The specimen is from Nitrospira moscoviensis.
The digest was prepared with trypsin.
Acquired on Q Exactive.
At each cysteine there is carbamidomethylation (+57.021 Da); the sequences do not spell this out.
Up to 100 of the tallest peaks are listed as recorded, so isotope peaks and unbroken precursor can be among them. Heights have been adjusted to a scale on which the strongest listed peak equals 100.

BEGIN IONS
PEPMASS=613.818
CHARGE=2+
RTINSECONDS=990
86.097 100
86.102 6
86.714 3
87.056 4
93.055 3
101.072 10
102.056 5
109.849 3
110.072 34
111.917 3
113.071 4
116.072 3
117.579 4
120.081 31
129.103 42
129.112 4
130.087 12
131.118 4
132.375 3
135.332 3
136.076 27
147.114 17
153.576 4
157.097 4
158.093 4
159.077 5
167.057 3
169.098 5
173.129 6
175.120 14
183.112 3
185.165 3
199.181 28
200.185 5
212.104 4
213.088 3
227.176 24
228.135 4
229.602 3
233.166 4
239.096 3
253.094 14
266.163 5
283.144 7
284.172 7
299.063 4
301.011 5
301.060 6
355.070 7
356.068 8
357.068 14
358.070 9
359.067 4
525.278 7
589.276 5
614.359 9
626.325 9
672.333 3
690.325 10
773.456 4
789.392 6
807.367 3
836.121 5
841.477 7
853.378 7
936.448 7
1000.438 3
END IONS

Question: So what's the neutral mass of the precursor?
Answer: Applying (m/z − 1.00728) × 2 yields 1225.621 Da.

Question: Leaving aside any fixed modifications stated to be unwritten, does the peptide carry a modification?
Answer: Yes, it carries oxidation on M7.

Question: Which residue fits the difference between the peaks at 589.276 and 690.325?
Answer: Measured gap 101.049 versus residue mass 101.048: a match to threonine (T).

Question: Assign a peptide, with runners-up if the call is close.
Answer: {"ILFYTGM[Oxidation]THK": "99%"}

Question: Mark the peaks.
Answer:
  147.114 y1
  284.172 y2
  589.276 y5
  690.325 y6
  227.176 b2
  129.103 y1-H2O
  130.087 y1-NH3
  266.163 y2-H2O
  525.278 y5-CH4SO
  626.325 y6-CH4SO
  789.392 y7-CH4SO
  199.181 a2
  159.077 int TG
  86.097 imm L/I
  110.072 imm H
  120.081 imm F
  136.076 imm Y
  200.185 a2 iso1

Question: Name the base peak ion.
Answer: At m/z 86.097: imm L/I, corresponding to the immonium ion of leucine or isoleucine.